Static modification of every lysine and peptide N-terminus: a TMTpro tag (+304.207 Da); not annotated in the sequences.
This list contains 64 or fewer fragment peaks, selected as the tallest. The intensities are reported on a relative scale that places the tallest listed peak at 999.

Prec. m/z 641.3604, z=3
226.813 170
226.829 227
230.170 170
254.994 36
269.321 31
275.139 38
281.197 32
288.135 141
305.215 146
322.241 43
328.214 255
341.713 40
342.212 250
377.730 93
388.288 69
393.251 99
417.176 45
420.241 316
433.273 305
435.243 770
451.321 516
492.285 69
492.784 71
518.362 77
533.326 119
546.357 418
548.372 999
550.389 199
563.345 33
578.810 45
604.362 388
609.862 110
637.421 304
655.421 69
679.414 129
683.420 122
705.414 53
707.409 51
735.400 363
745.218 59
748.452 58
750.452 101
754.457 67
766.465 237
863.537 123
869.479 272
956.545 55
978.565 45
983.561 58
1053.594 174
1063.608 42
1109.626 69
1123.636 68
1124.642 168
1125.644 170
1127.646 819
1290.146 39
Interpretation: QLHADPW[Trp->Kynurenin]ESVK
ID confidence: very likely, 90%
Formula: C74[13C]14H138N18[15N]4O25 | Share of listed intensity explained: 43% | Backbone bonds with an ion: 10 of 10 | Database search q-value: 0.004 | Protein match: Small ribosomal subunit protein bS1 (rpsA, Q6MP05) | Stretches of unproven order: none
Matched peaks:
ion	m/z
b5++	435.243
y1	451.321
b2	546.357
b1	433.273
y3	637.421
b5	869.479
b3++	342.212
y4	766.465
y2	550.389
y6	1053.594
tag ion	305.215
internal-PW[Trp->Kynurenin]	288.135
b3	683.420
b4++	377.730
a2	518.362
a3	655.421
b4	754.457
y4-H2O	748.452
y5	956.545
internal-PW[Trp->Kynurenin]E	417.176
b7++	578.810

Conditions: Digestion of the proteins employed trypsin. Spectrometer: Orbitrap Fusion Lumos.